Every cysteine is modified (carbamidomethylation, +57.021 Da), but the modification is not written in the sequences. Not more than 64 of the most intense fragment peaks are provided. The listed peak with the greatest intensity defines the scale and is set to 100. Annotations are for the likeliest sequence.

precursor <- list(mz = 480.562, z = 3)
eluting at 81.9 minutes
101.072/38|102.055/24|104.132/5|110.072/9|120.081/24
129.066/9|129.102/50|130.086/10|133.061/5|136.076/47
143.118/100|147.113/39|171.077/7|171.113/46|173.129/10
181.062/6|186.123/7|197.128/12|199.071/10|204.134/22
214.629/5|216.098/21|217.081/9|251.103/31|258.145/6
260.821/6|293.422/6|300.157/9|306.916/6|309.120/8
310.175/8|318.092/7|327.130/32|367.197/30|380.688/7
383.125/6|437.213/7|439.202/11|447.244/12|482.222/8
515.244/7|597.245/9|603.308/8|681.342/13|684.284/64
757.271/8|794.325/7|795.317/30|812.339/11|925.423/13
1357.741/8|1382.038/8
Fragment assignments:
147.113,y1
204.134,y2
367.197,y3
482.222,y4
597.245,y5
684.284,y6
812.339,y7
925.423,y8
171.113,b2
300.157,b3
515.244,b5
129.102,y1-18
130.086,y1-17
186.123,y2-18
794.325,y7-18
795.317,y7-17
143.118,a2
199.071,int ES-18
216.098,int SQ
217.081,int ES
318.092,int SDD
101.072,immonium Q
102.055,immonium E
136.076,immonium Y
Proposed peptide: GLESQIQSDDYGK
Match confidence: 99%
Other contenders: n/a
PTMs: none
Formula: C60H94N16O25
Theoretical neutral mass: 1438.6576 Da
Protein: Spectrin beta chain, non-erythrocytic 1 (SPTBN1, Q01082)
Species: Homo sapiens
Residues the ladder does not order: G1-L2, S4-Q5

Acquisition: Sample: Homo sapiens. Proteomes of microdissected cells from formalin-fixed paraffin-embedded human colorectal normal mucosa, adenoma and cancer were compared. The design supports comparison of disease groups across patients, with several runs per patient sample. Conditions of this sample: material: colorectal tissue, microdissected cells (FFPE); clinical group: normal mucosa. Peptides were fragmented with HCD.